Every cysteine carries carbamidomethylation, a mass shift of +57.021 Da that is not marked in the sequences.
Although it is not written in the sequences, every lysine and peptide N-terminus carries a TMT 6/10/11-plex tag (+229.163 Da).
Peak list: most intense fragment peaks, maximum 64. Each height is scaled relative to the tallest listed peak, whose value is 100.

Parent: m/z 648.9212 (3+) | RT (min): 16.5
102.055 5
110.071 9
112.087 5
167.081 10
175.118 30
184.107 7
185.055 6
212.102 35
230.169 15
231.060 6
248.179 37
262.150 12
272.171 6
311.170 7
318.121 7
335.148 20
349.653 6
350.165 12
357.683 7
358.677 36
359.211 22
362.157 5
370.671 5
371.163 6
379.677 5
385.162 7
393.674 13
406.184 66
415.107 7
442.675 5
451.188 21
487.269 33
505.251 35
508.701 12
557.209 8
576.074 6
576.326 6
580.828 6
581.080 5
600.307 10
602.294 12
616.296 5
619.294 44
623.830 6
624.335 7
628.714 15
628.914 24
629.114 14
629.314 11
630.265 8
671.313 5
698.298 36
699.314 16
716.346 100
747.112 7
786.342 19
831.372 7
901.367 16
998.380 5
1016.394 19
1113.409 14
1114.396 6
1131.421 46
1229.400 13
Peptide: EQDS[Phospho]DDDDPNVACR, probability 99%
Modified residues: phosphorylation on S4
Molecular formula: C69[13C]4H115N21[15N]O36PS
Calculated mass: 1943.7407 Da
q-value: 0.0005
Protein: Lysine-specific demethylase (kdm3b, A0A8M2BKX2)
Measured neutral mass: 1943.742 Da
Assigned peaks: 102.055 = immonium E | 112.087 = immonium R-NH3 | 175.118 = y1 | 184.107 = int PN-CO | 212.102 = int PN | 230.169 = whole tag | 231.060 = int DD | 311.170 = int PNV | 318.121 = y2-NH3 | 335.148 = y2 | 350.165 = y6-NH3++ | 358.677 = y6++ | 359.211 = b1 | 406.184 = y3 | 487.269 = b2 | 505.251 = y4 | 602.294 = b3 | 619.294 = y5 | 671.313 = b4-H3PO4 | 699.314 = y6-NH3 | 716.346 = y6 | 786.342 = b5-H3PO4 | 831.372 = y7 | 901.367 = b6-H3PO4 | 1016.394 = b7-H3PO4 | 1131.421 = b8-H3PO4 | 1229.400 = b8

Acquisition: The biological source of the sample is Danio rerio. Sample details: material: liver; extract: IMAC phosphopeptide enrichment; tmt mix: wild type and elovl6 knockout livers. Enzymatic digestion was performed using trypsin. Fragmentation was carried out by HCD, with Q Exactive Plus as the instrument.